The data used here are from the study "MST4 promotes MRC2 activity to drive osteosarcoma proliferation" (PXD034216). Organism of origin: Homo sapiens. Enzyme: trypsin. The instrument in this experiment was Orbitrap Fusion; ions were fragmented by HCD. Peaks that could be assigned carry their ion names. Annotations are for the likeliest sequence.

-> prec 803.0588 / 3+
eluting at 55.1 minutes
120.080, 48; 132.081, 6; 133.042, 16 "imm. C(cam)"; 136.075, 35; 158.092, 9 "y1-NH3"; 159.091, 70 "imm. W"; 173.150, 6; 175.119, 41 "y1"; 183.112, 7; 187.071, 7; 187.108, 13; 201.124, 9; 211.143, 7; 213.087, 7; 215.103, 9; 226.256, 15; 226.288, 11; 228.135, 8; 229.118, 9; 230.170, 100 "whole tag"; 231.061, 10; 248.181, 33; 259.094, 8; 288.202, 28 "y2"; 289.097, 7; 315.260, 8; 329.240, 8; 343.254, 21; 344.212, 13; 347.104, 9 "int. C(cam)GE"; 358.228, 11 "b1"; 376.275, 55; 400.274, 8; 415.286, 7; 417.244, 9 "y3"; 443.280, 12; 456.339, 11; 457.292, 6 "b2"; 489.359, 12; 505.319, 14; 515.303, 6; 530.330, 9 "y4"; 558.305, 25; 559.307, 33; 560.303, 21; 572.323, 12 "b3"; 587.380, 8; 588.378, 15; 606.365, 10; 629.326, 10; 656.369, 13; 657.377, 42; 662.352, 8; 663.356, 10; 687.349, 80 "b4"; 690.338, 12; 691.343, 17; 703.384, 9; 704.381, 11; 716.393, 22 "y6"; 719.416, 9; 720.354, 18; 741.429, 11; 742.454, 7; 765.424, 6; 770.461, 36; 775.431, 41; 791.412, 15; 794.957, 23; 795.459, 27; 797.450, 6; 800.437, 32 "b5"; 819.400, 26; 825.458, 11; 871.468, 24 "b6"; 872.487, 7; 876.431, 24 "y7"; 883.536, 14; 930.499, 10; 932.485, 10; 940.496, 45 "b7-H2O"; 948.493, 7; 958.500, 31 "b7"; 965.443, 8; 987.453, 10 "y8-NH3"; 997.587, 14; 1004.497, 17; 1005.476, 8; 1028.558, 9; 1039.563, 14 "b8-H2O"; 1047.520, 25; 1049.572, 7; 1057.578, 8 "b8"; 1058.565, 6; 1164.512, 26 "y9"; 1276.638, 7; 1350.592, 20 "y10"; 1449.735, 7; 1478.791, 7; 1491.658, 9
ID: (tmt)-QVDDLASVWC(cam)QC(cam)GELELR
Posterior probability: 0.99
PTMs: a TMT 6/10/11-plex tag on the N-terminus, carbamidomethylation on C10 and carbamidomethylation on C12
Formula: C99[13C]4H164N27[15N]O34S2
Precursor error: +1.5 ppm
Bond coverage: 15 of 17
Species: Homo sapiens
Residues the ladder does not order: C10-Q11, G13-E14